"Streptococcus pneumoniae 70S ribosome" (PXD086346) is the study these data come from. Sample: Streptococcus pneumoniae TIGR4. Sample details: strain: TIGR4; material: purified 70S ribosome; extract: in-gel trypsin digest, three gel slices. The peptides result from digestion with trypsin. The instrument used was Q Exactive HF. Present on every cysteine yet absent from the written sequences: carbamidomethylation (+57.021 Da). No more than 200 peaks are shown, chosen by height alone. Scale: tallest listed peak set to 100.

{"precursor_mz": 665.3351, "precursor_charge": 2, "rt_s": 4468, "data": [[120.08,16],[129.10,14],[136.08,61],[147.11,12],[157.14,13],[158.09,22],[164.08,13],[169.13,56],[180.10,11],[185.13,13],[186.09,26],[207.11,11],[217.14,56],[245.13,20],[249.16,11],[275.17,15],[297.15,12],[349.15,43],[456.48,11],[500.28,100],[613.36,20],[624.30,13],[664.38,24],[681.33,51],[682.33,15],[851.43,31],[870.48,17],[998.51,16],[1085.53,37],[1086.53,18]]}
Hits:
1. IMSFGLGSFSQR (confidence 90%)
PTMs: none
Precursor error: +0.7 ppm
From protein: Cof family protein (SP_1997, A0A0H2URU0)
Residues: 114-125
Observed mass: 1328.656 Da
Order not fixed by the main ion series: I1-M2, S3-F4, G5-L6, S8-R12
Peak annotations:
* 217.14 = a2
* 681.33 = y6
* 1085.53 = y10
* 851.43 = y8
* 158.09 = y1-NH3
* 245.13 = b2
* 1086.53 = y10 13C
* 120.08 = F immonium
* 682.33 = y6 13C
* 624.30 = y5